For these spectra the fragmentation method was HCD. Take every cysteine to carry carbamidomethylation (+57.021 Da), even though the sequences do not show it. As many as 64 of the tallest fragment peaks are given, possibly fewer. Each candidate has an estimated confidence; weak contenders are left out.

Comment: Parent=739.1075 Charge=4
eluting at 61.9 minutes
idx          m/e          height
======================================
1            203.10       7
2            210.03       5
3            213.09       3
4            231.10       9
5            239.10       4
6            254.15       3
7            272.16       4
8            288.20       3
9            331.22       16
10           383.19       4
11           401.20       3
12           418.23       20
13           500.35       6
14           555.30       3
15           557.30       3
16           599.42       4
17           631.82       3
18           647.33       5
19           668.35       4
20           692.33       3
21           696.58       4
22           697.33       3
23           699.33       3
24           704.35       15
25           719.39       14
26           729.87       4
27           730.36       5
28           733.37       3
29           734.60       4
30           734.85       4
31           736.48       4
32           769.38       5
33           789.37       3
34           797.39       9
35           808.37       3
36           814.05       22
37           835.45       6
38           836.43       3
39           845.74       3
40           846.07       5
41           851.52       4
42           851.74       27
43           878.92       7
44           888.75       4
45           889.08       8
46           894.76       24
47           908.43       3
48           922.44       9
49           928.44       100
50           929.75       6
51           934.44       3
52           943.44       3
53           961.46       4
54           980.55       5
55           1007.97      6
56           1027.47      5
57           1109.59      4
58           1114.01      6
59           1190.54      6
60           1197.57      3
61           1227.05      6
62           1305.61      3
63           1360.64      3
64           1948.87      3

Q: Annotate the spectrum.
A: 203.10 [TE-CO internal], 213.09 [PD internal], 231.10 [TE internal], 254.15 [b3-H2O], 272.16 [b3], 331.22 [y2], 383.19 [b4-H2O], 401.20 [b4], 418.23 [y6²⁺], 647.33 [y10²⁺], 696.58 [y22⁴⁺], 704.35 [y11²⁺], 734.60 [parent-H2O⁴⁺], 734.85 [parent-NH3⁴⁺], 797.39 [y12²⁺], 814.05 [y19³⁺], 835.45 [y6], 851.74 [y20³⁺], 878.92 [y13²⁺], 894.76 [y21³⁺], 928.44 [y22³⁺], 934.44 [y14-H2O²⁺], 943.44 [y14²⁺], 961.46 [y23³⁺], 1007.97 [y15²⁺], 1114.01 [y17²⁺], 1197.57 [b11], 1360.64 [b12]

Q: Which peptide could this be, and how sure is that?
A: AVTELGRPDEEYWNSQKDFLEDRR 0.99